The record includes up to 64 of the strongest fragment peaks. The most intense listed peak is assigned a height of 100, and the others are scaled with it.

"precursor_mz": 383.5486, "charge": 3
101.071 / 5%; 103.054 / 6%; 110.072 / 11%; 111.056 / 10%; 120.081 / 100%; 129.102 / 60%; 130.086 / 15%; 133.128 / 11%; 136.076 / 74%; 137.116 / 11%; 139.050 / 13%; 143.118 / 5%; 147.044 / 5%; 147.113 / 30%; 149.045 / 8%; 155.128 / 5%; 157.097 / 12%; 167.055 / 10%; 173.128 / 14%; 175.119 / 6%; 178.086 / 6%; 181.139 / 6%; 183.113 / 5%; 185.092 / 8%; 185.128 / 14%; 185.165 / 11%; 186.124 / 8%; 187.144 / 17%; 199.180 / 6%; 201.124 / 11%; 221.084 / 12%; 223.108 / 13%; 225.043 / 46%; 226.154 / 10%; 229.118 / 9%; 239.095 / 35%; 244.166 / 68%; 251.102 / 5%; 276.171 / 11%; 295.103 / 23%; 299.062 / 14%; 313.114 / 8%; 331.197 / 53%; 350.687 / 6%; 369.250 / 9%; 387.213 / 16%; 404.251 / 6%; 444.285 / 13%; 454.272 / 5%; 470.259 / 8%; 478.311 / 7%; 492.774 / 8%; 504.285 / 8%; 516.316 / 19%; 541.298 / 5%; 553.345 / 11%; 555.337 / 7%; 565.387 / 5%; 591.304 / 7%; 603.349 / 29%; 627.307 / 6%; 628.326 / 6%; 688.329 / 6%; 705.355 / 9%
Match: FKIDSNISPK
Confidence: 0.99
Modifications: none
Molecular formula: C52H85N13O16
Mass error: +0.2 ppm
Explained intensity: 42%
Cleavages seen: 6 of 9
Protein: ESF1 homolog (ESF1, Q9H501)
Neutral mass: 1147.624 Da
Residues whose order the peaks leave open: F1-K2, I3-D4, S5-N6
Ion assignments:
101.071 / 5% "?"; 103.054 / 6% "?"; 110.072 / 11% "?"; 111.056 / 10% "?"; 120.081 / 100% "imm. F"; 129.102 / 60% "y1-H2O"; 130.086 / 15% "y1-NH3"; 133.128 / 11% "?"; 136.076 / 74% "?"; 137.116 / 11% "?"; 139.050 / 13% "?"; 143.118 / 5% "?"; 147.044 / 5% "?"; 147.113 / 30% "y1"; 149.045 / 8% "?"; 155.128 / 5% "?"; 157.097 / 12% "y3-H2O 2+"; 167.055 / 10% "?"; 173.128 / 14% "?"; 175.119 / 6% "?"; 178.086 / 6% "?"; 181.139 / 6% "?"; 183.113 / 5% "?"; 185.092 / 8% "?"; 185.128 / 14% "?"; 185.165 / 11% "?"; 186.124 / 8% "b3-H2O 2+"; 187.144 / 17% "?"; 199.180 / 6% "?"; 201.124 / 11% "?"; 221.084 / 12% "?"; 223.108 / 13% "?"; 225.043 / 46% "?"; 226.154 / 10% "y2-H2O"; 229.118 / 9% "?"; 239.095 / 35% "?"; 244.166 / 68% "y2"; 251.102 / 5% "?"; 276.171 / 11% "b2"; 295.103 / 23% "?"; 299.062 / 14% "?"; 313.114 / 8% "?"; 331.197 / 53% "y3"; 350.687 / 6% "?"; 369.250 / 9% "?"; 387.213 / 16% "?"; 404.251 / 6% "?"; 444.285 / 13% "y4"; 454.272 / 5% "?"; 470.259 / 8% "?"; 478.311 / 7% "?"; 492.774 / 8% "y9-NH3 2+"; 504.285 / 8% "b4"; 516.316 / 19% "?"; 541.298 / 5% "y5-NH3"; 553.345 / 11% "?"; 555.337 / 7% "?"; 565.387 / 5% "?"; 591.304 / 7% "?"; 603.349 / 29% "?"; 627.307 / 6% "?"; 628.326 / 6% "y6-NH3"; 688.329 / 6% "b6-NH3"; 705.355 / 9% "b6"

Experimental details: Organism of origin: Homo sapiens. Sample conditions: extract: whole proteome; method: triplex SILAC (light/medium/heavy), basic reversed-phase fractionation, Q Exactive; silac mix: light lenalidomide 1 uM, medium lenalidomide 10 uM, heavy DMSO; fraction: 04. Proteins were subjected to digestion with trypsin. Precursors were fragmented using HCD.